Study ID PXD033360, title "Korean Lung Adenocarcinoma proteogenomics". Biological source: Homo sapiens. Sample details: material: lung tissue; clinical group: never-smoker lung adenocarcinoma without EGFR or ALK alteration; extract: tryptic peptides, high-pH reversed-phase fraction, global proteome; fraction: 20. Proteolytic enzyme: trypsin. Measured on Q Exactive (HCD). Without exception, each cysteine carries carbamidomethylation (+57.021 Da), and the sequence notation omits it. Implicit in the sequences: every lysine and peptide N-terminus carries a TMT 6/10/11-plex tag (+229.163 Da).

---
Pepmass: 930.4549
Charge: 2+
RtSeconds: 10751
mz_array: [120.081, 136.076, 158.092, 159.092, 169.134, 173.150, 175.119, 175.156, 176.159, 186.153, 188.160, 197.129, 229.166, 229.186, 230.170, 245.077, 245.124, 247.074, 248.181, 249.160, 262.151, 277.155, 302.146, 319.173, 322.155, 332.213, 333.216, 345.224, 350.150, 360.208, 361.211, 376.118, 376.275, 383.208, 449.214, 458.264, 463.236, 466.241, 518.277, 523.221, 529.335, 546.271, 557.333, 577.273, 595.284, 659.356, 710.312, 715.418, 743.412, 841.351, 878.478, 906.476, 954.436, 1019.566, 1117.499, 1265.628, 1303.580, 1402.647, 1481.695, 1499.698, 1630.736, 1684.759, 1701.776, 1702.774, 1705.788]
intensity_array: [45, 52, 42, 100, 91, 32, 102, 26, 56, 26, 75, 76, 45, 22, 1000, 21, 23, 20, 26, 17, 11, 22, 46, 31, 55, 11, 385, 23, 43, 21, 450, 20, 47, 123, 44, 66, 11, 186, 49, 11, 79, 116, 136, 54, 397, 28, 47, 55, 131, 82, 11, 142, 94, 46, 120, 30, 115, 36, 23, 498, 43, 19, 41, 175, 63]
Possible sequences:
* MPVWYIMDEFGSR	0.99
Mods: only the fixed ones; Molecular formula: C83[13C]4H127N18[15N]O22S2; Precursor error: +0.2 ppm; Intensity explained: 87%; Bond coverage: 12 of 12; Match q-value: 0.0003
Annotation: imm. F = 120.08, imm. Y = 136.08, y1-NH3 = 158.09, imm. W = 159.09, internal PV-CO = 169.13, y1 = 175.12, internal PV = 197.13, tag ion = 230.17, internal DE = 245.08, y2-NH3 = 245.12, internal MD = 247.07, internal YI-CO = 249.16, y2 = 262.15, internal YI = 277.16, y3-NH3 = 302.15, y3 = 319.17, internal WY-CO = 322.16, a1 = 333.22, internal WY = 350.15, b1 = 361.21, internal MDE = 376.12, internal PVW = 383.21, y4-NH3 = 449.21, b2 = 458.26, internal WYI = 463.24, y4 = 466.24, internal YIMD = 523.22, a3 = 529.34, internal PVWY = 546.27, b3 = 557.33, y5-H2O = 577.27, y5 = 595.28, internal PVWYI = 659.36, y6 = 710.31, a4 = 715.42, b4 = 743.41, y7 = 841.35, a5 = 878.48, b5 = 906.48, y8 = 954.44, b6 = 1019.57, y9 = 1117.50, b8 = 1265.63, y10 = 1303.58, y11 = 1402.65, y12-H2O = 1481.70, y12 = 1499.70